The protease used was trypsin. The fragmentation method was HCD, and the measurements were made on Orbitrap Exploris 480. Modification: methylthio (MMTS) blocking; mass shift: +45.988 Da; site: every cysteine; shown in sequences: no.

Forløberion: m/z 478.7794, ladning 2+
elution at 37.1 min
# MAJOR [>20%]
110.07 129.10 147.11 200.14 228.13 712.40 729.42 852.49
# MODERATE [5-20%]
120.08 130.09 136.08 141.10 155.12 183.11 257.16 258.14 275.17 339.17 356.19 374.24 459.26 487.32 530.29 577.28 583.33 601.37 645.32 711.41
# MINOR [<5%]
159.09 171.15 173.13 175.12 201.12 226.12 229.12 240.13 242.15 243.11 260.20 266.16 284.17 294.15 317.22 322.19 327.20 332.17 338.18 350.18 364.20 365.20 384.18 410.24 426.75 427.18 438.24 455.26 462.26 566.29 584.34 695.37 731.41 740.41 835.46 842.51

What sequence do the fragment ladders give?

The precursor m/z of 478.7794 at charge 2+ translates to a neutral mass of 955.544 Da.

y series | from C-terminus | start H2O + H+ (19.018):
y1 147.11: +128.09 = K
y2 275.17: +128.06 = Q
y3 374.24: +99.07 = V
y4 487.32: +113.08 = L/I
y5 601.37: +114.05 = N
y6 729.42: +128.05 = Q
y7 842.51: +113.09 = L/I
From the last y ion to the whole peptide (MH+): 114.04 = N

b ladder from the N-terminus, baseline proton = 1.007:
b2 228.13: +227.12 = a gap that fits A + R, or L/I + N, or Q + V (order open)
b3 356.19: +128.06 = Q
b5 583.33: +227.14 = a gap that fits A + R, or L/I + N, or Q + V (order open)
Remaining mass between the last b ion and MH+ - H2O: 355.21 = a gap, not read here

This spectrum was matched to NIQNLVQK, which has a computed mass of 955.545 Da. These steps cannot tell L from I.

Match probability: 99%
Ion assignments: 129.10 -> y1-H2O; 130.09 -> y1-NH3; 147.11 -> y1; 200.14 -> a2; 228.13 -> b2; 242.15 -> internal IQ; 243.11 -> internal QN; 257.16 -> y2-H2O; 258.14 -> y2-NH3; 275.17 -> y2; 327.20 -> internal NLV; 338.18 -> b3-H2O; 339.17 -> b3-NH3; 356.19 -> b3; 374.24 -> y3; 487.32 -> y4; 566.29 -> b5-NH3; 583.33 -> b5; 584.34 -> y5-NH3; 601.37 -> y5; 712.40 -> y6-NH3; 729.42 -> y6; 842.51 -> y7